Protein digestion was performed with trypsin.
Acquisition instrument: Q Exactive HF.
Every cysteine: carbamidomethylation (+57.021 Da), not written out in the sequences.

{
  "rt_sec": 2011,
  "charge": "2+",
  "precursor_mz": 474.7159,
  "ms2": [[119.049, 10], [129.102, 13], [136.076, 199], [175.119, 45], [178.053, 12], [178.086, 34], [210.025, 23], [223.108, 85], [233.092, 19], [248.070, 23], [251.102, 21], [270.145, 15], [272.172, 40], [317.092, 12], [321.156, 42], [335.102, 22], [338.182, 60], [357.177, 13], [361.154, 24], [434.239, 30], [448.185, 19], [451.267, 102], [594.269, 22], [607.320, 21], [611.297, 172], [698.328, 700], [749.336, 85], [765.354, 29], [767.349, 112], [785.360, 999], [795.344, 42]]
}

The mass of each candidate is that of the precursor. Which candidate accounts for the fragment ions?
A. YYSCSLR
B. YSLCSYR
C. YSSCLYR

Best fit: C

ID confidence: confident
Annotation: {"175.12": "y1 +R", "338.18": "y2 +Y", "451.27": "y3 +L", "611.30": "y4 +C", "698.33": "y5 +S", "785.36": "y6 +S", "251.10": "b2 +YS", "321.16": "y2-NH3", "434.24": "y3-NH3", "594.27": "y4-NH3", "767.35": "y6-H2O", "233.09": "b2-H2O", "223.11": "a2", "248.07": "internal SC", "317.09": "internal SSC-H2O", "335.10": "internal SSC", "361.15": "internal SCL", "448.19": "internal SSCL", "136.08": "Imm-Y"}